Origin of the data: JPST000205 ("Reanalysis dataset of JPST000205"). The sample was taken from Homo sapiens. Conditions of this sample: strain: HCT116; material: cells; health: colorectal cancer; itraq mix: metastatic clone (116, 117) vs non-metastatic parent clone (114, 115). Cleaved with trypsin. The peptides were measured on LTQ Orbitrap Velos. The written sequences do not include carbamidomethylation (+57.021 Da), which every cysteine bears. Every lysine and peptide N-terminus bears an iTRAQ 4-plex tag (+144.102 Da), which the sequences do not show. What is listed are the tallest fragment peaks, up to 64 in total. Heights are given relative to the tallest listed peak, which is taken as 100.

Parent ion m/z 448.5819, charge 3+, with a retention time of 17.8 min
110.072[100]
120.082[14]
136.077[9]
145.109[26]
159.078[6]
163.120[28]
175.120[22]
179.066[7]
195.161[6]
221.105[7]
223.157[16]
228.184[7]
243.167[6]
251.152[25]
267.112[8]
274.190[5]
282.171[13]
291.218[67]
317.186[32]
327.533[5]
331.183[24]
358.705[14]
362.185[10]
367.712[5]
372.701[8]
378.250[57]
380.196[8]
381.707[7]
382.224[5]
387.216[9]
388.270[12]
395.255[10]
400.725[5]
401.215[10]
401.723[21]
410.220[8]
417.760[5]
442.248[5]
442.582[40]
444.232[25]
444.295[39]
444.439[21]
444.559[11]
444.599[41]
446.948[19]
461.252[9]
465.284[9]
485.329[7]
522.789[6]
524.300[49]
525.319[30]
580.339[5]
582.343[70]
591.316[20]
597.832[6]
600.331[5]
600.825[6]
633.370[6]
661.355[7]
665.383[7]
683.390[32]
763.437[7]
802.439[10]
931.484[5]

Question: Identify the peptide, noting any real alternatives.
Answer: HLEHTGFSK (prob. 0.99)

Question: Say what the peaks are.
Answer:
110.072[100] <immonium H>
120.082[14] <immonium F>
136.077[9] <unassigned>
145.109[26] <tag ion>
159.078[6] <int(TG)>
163.120[28] <unassigned>
175.120[22] <unassigned>
179.066[7] <unassigned>
195.161[6] <unassigned>
221.105[7] <unassigned>
223.157[16] <unassigned>
228.184[7] <unassigned>
243.167[6] <unassigned>
251.152[25] <unassigned>
267.112[8] <int(EH)>
274.190[5] <y1-NH3>
282.171[13] <b1>
291.218[67] <y1>
317.186[32] <unassigned>
327.533[5] <unassigned>
331.183[24] <b4²⁺>
358.705[14] <unassigned>
362.185[10] <int(LEH-H2O)>
367.712[5] <unassigned>
372.701[8] <b5-H2O²⁺>
378.250[57] <y2>
380.196[8] <int(LEH)>
381.707[7] <b5²⁺>
382.224[5] <unassigned>
387.216[9] <unassigned>
388.270[12] <unassigned>
395.255[10] <b2>
400.725[5] <unassigned>
401.215[10] <b6-H2O²⁺>
401.723[21] <y6-H2O²⁺>
410.220[8] <b6²⁺>
417.760[5] <unassigned>
442.248[5] <unassigned>
442.582[40] <parent-H2O³⁺>
444.232[25] <unassigned>
444.295[39] <unassigned>
444.439[21] <unassigned>
444.559[11] <unassigned>
444.599[41] <unassigned>
446.948[19] <unassigned>
461.252[9] <unassigned>
465.284[9] <unassigned>
485.329[7] <unassigned>
522.789[6] <y8-H2O²⁺>
524.300[49] <b3>
525.319[30] <y3>
580.339[5] <unassigned>
582.343[70] <y4>
591.316[20] <unassigned>
597.832[6] <unassigned>
600.331[5] <unassigned>
600.825[6] <unassigned>
633.370[6] <a4>
661.355[7] <b4>
665.383[7] <y5-H2O>
683.390[32] <y5>
763.437[7] <unassigned>
802.439[10] <y6-H2O>
931.484[5] <y7-H2O>

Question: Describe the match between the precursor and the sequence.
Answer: m/z calculated: 448.5818. Resulting error: +0.1 ppm.

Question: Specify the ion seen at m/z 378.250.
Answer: Identity of m/z 378.250: y2 - the last 2 residues (SK), charge 1+.

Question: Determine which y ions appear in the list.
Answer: y1, y2, y3, y4 and y5.